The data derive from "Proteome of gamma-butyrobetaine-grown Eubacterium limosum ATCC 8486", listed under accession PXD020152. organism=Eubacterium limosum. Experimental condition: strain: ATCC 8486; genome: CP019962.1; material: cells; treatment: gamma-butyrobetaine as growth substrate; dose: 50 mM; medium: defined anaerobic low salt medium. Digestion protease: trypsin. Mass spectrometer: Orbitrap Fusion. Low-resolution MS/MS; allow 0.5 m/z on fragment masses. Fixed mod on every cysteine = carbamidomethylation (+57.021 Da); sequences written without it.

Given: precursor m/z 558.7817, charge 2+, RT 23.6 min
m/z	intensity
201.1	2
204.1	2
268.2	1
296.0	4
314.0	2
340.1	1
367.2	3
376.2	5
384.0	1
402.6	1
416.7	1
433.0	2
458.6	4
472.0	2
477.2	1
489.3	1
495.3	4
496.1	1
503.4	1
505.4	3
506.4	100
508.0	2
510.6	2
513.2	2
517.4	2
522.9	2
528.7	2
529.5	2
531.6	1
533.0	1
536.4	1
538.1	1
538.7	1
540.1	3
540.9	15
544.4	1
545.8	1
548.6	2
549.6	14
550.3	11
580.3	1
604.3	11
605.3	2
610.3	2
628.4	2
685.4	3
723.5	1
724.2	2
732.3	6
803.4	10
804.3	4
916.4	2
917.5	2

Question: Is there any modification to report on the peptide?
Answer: No, there is none to report.

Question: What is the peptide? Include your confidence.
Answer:
1) EAIAQDLGDGK (99%)

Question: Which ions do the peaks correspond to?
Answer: 296.0 b3-H2O; 367.2 b4-H2O; 376.2 y4; 495.3 b5-H2O; 496.1 b5-H2O iso1; 513.2 b5; 549.6 p-H2O^2; 604.3 y6; 605.3 y6 iso1; 610.3 b6-H2O; 628.4 b6; 732.3 y7; 803.4 y8; 804.3 y8 iso1

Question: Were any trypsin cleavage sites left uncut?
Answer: The peptide contains none.

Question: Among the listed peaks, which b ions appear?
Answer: b5 and b6.

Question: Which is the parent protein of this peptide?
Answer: ATP-dependent protease ATP-binding subunit HslU (B2M23_19130, A0AAC9QXB7), residues 187 to 197 (not unique: other genes encoding it, 1).

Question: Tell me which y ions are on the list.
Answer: y4, y6, y7 and y8.